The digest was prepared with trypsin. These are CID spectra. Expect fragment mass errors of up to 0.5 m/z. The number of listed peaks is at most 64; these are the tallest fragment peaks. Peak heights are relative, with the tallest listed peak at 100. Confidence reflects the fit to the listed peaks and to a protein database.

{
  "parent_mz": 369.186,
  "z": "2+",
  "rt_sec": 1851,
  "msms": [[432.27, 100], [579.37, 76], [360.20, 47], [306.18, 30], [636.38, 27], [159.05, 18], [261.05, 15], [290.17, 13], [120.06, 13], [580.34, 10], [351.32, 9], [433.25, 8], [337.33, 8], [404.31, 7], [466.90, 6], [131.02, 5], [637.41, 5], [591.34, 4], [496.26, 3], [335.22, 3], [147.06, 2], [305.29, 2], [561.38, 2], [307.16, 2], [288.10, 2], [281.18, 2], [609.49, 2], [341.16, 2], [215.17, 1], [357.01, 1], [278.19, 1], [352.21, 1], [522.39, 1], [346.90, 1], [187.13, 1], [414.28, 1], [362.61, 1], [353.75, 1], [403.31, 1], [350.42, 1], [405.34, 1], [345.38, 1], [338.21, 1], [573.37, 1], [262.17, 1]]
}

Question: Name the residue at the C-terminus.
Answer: Lysine, symbol K.

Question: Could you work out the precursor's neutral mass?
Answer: 736.357 Da [(m/z − 1.00728) × 2].

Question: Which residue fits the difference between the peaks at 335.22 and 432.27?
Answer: The difference is 97.05, which corresponds to proline (P), residue mass 97.05.

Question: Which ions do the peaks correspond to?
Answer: y1 +K at 147.06, y3 +GM at 335.22, y4 +P at 432.27, y5 +F at 579.37, y5^2 at 290.17, y6 +G at 636.38, b2 +TG at 159.05, b3 +F at 306.18, b6 +PGM at 591.34, y5-H2O at 561.38, b3-H2O at 288.10, a2 at 131.02, precursor-H2O^2 at 360.20, imm F at 120.06, y4 13C at 433.25, y5 13C at 580.34, y6 13C at 637.41

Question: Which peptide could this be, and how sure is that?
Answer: TGFPGMK, 0.99